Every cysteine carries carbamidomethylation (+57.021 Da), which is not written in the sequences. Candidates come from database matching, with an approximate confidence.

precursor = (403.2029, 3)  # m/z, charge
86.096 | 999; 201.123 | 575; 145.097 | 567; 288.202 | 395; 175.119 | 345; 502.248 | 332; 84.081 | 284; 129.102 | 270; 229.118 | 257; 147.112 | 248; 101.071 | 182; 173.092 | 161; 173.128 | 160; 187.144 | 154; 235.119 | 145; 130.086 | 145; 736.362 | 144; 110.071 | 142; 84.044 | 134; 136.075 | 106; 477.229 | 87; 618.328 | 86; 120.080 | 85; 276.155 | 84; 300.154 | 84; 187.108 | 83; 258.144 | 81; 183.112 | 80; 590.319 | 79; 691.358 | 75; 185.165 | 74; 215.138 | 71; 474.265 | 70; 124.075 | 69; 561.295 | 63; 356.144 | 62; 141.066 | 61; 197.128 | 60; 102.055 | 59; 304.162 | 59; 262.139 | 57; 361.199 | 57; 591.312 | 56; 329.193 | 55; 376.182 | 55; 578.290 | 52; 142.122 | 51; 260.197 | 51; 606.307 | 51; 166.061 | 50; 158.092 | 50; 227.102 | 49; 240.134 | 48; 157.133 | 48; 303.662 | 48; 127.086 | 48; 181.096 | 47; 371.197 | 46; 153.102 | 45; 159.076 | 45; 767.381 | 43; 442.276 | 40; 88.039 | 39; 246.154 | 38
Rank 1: TADLAPHPEEK
Estimated probability: 99%
PTMs: none
Error: -1.0 ppm
Matched intensity: 46%
Backbone bonds with an ion: 5 of 10
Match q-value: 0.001
Protein: Calcium uptake protein 1, mitochondrial (MICU1, Q9BPX6)
Species: Homo sapiens
Measured neutral mass: 1206.587 Da
Order taken from the database: T1-A2, D3-A5, P6-H7, P8-E9
Ions assigned: 147.112: y1+, 276.155: y2+, 502.248: y4+, 736.362: y6+, 173.092: b2+, 129.102: y1-H2O+, 130.086: y1-NH3+, 258.144: y2-H2O+, 145.097: a2+, 300.154: internal-ADL, 356.144: internal-PEE, 84.044: Imm-E-H2O, 84.081: Imm-K-NH3, 86.096: Imm-L/I, 88.039: Imm-D, 102.055: Imm-E, 110.071: Imm-H

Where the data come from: Species in the dataset: Caenorhabditis elegans and Homo sapiens. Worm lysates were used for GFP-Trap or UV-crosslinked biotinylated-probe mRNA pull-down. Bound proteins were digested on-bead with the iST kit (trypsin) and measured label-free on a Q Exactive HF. Digested with trypsin. Fragment spectra were generated by HCD and measured on Q Exactive HF.